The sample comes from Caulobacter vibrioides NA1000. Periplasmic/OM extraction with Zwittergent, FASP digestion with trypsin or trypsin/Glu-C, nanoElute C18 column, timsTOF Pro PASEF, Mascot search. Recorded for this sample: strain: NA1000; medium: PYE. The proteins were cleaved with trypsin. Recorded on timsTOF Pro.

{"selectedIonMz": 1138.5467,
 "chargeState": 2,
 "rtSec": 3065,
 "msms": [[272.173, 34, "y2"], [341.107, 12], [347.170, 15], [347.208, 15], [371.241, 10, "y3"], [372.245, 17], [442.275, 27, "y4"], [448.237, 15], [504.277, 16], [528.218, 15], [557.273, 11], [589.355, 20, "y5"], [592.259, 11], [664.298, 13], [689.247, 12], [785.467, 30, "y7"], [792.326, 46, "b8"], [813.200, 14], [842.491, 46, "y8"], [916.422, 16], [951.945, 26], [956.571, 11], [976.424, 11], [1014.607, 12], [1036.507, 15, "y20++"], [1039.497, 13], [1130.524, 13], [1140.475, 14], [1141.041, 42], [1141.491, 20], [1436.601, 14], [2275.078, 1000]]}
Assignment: GFAVAGC[+57.0215]EPDEMGIGPVFAVPR
Est. probability: 90%
Calculated monoisotopic mass: 2275.0766 Da; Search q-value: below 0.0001; Protein's organism: Caulobacter vibrioides; Precursor neutral mass: 2275.079 Da; Residues whose order the peaks leave open: G1-F2, A3-E8, P9-I14, P16-V17, P21-R22